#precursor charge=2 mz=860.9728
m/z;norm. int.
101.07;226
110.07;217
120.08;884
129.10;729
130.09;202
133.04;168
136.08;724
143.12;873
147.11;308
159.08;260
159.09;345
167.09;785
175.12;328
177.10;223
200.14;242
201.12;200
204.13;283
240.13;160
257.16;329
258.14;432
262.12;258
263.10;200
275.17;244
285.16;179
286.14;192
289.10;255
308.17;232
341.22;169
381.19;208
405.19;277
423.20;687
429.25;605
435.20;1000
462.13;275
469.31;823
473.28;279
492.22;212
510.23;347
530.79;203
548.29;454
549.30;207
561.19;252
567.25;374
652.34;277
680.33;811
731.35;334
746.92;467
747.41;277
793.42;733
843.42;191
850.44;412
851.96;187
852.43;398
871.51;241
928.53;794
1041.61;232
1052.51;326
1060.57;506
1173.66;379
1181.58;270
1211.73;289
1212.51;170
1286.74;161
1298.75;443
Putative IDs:
1) DIH[Carbamidomethyl]SGLIGPLLIC[Carbamidomethyl]QK, probability 0.65
2) D[Carbamidomethyl]IHSGLIGPLLIC[Carbamidomethyl]QK, probability 0.05
3) something else, probability 0.30
The peaks do not settle the modification site.
What each peak is (first sequence): immonium Q 101.07 | immonium H 110.07 | y1-H2O 129.10 | y1-NH3 130.09 | immonium C(cam) 133.04 | y1 147.11 | a2 201.12 | y2-H2O 257.16 | y2-NH3 258.14 | y2 275.17 | internal-C[Carbamidomethyl]Q 289.10 | internal-IH[Carbamidomethyl] 308.17 | internal-GLIG 341.22 | b3-H2O 405.19 | b3 423.20 | y3 435.20 | b4-H2O 492.22 | b4 510.23 | b10²⁺ 530.79 | y4 548.29 | b5 567.25 | a6 652.34 | b6 680.33 | y13²⁺ 746.92 | b7 793.42 | b8 850.44 | prec-H2O²⁺ 851.96 | y7 871.51 | y8 928.53 | y9 1041.61 | b10 1060.57 | b11 1173.66 | y11 1211.73 | b12 1286.74 | y12 1298.75

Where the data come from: Source organism: Equus caballus. The study examines how the proteome and transcriptome of the equine embryo change during maternal recognition of pregnancy. Embryos were collected by uterine flushing from mares on days 10 to 13 after ovulation, and proteins were compared mainly between small (≤5 mm) and large (≥7 mm) embryos. Sample details: material: embryo (conceptus). Peptides were generated by digestion with trypsin. Acquisition details: instrument Q Exactive HF, fragmentation HCD.